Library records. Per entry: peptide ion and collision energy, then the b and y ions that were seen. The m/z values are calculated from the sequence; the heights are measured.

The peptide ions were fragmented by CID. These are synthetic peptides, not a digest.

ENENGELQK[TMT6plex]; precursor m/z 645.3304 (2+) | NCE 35
[244.0928,39] (b2), [373.1354,78] (b3), [373.7341,26] (y4 2+), [376.2757,908] (y1), [402.2448,26] (y5 2+),
[459.2663,117] (y6 2+), [487.1783,117] (b4), [504.3343,818] (y2), [523.7876,143] (y7 2+), [544.1998,117] (b5),
[580.8091,104] (y8 2+), [617.4184,999] (y3), [673.2424,117] (b6), [746.4610,130] (y4), [786.3264,130] (b7),
[803.4824,246] (y5), [914.3850,117] (b8), [917.5254,130] (y6), [1046.5680,39] (y7), [1160.6108,13] (y8)

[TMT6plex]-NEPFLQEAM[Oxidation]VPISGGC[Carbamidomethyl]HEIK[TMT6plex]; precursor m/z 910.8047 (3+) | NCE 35
[344.2131,48] (b1), [376.2757,428] (y1), [458.2496,48] (y5 2+), [473.2557,666] (b2), [486.7603,95] (y6 2+),
[489.3598,238] (y2), [515.2711,95] (y7 2+), [558.7871,143] (y8 2+), [570.3085,95] (b3), [615.3291,95] (y9 2+),
[618.4024,190] (y3), [663.8555,999] (y10 2+), [713.3897,95] (y11 2+), [717.3769,476] (b4), [755.4613,238] (y4),
[786.9074,143] (y12 2+), [822.4260,238] (y13 2+), [830.4610,571] (b5), [886.9473,238] (y14 2+), [950.9766,95] (y15 2+),
[958.5195,333] (b6), [972.5134,95] (y6), [1007.5186,48] (y16 2+), [1029.5349,190] (y7), [1057.0059,48] (b17 2+),
[1081.0527,380] (y17 2+), [1087.5621,143] (b7), [1116.5669,285] (y8), [1121.5271,190] (b18 2+), [1129.5792,238] (y18 2+),
[1158.5992,143] (b8), [1178.0692,95] (b19 2+), [1229.6510,95] (y9), [1305.6346,143] (b9), [1326.7037,761] (y10),
[1404.7031,285] (b10)

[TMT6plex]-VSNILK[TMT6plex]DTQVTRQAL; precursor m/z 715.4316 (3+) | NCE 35
[329.2386,84] (b1), [416.2707,32] (b2), [487.2987,42] (y4), [530.3136,105] (b3), [557.3734,231] (b6 2+),
[588.3464,74] (y5), [614.8869,999] (b7 2+), [643.3976,168] (b4), [665.4108,126] (b8 2+), [687.4148,116] (y6),
[694.9066,305] (y10 2+), [729.4401,389] (b9 2+), [751.4486,137] (y11 2+), [756.4817,95] (b5), [778.9742,200] (b10 2+),
[807.9907,95] (y12 2+), [815.4734,74] (y7), [829.4981,126] (b11 2+), [865.0121,74] (y13 2+), [907.5486,74] (b12 2+),
[908.5281,526] (y14 2+), [916.5211,715] (y8), [971.5779,42] (b13 2+), [1031.5480,105] (y9), [1228.7666,11] (b7),
[1388.8059,11] (y10), [1501.8900,11] (y11)

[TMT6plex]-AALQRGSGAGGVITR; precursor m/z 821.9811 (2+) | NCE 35
[276.1666,46] (y2), [301.2073,215] (b1), [372.2444,277] (b2), [389.2507,46] (y3), [457.2745,46] (b7 2+),
[485.3285,323] (b3), [485.7852,46] (b8 2+), [488.3191,61] (y4), [545.3406,46] (y5), [549.8145,31] (b10 2+),
[578.3253,446] (b11 2+), [579.8206,108] (y12 2+), [602.3621,184] (y6), [613.3871,768] (b4), [627.8594,369] (b12 2+),
[636.3625,123] (y13 2+), [671.8811,123] (y14 2+), [673.3992,46] (y7), [684.4015,907] (b13 2+), [730.4206,184] (y8),
[734.9253,860] (b14 2+), [769.4882,584] (b5), [817.4526,31] (y9), [826.5096,15] (b6), [874.4741,999] (y10),
[913.5417,61] (b7), [970.5632,92] (b8), [1030.5752,46] (y11), [1041.6002,108] (b9), [1098.6217,154] (b10),
[1155.6432,92] (b11), [1158.6338,61] (y12), [1254.7115,384] (b12), [1271.7179,31] (y13), [1342.7550,46] (y14),
[1367.7957,154] (b13), [1468.8434,676] (b14)

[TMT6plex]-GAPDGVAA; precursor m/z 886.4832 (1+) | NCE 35
[287.1917,60] (b1), [358.2288,230] (b2), [455.2816,10] (b3), [529.2617,70] (y6), [570.3085,999] (b4),
[600.2988,20] (y7), [627.3300,200] (b5), [726.3984,599] (b6), [797.4355,480] (b7)

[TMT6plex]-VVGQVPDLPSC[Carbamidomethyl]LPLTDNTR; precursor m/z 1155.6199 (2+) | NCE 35
[329.2386,70] (b1), [390.2096,110] (y3), [428.3070,150] (b2), [485.3285,130] (b3), [505.2365,20] (y4),
[606.2842,40] (y5), [613.3871,749] (b4), [712.4555,909] (b5), [719.3682,20] (y6), [799.8958,60] (y14 2+),
[809.5082,10] (b6), [816.4210,340] (y7), [924.5352,999] (b7), [929.5051,80] (y8), [991.5042,10] (y18 2+),
[1037.6193,390] (b8), [1089.5358,40] (y9), [1134.6720,20] (b9), [1176.5677,50] (y10), [1221.7041,30] (b10),
[1273.6205,480] (y11), [1381.7347,40] (b11), [1386.7046,959] (y12), [1494.8187,150] (b12), [1501.7316,30] (y13),
[1598.7843,989] (y14), [1697.8527,100] (y15), [1704.9556,10] (b14), [1806.0033,10] (b15), [1825.9113,20] (y16),
[1882.9327,110] (y17), [1921.0303,80] (b16), [1982.0011,90] (y18)

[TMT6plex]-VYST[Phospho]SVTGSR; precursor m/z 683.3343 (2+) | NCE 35
[262.1510,20] (y2), [319.1725,50] (y3), [329.2386,130] (b1), [420.2201,160] (y4), [492.3019,90] (b2),
[519.2885,110] (y5), [579.3340,50] (b3), [606.3206,999] (y6), [760.3480,340] (b4), [787.3346,20] (y7),
[847.3800,30] (b5), [874.3666,50] (y8), [946.4484,120] (b6), [1037.4299,70] (y9), [1191.5496,60] (b9)

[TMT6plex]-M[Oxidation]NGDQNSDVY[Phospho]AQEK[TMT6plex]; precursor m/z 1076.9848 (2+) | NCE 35
[376.2757,260] (y1), [377.2056,90] (b1), [491.2485,40] (b2), [505.3183,160] (y2), [548.2700,40] (b3),
[581.2731,10] (y7 2+), [624.7892,10] (y8 2+), [633.3769,100] (y3), [663.2969,709] (b4), [704.4140,200] (y4),
[791.3555,140] (b5), [831.8641,10] (y12 2+), [888.8856,30] (y13 2+), [905.3984,180] (b6), [947.4437,320] (y5),
[992.4305,90] (b7), [1046.5121,999] (y6), [1107.4574,410] (b8), [1161.5391,150] (y7), [1206.5259,180] (b9),
[1248.5710,230] (y8), [1362.6140,120] (y9), [1449.5555,90] (b10), [1490.6726,50] (y10), [1520.5927,50] (b11),
[1605.6995,30] (y11), [1648.6511,60] (b12), [1662.7209,70] (y12), [1776.7639,80] (y13), [1777.6937,160] (b13)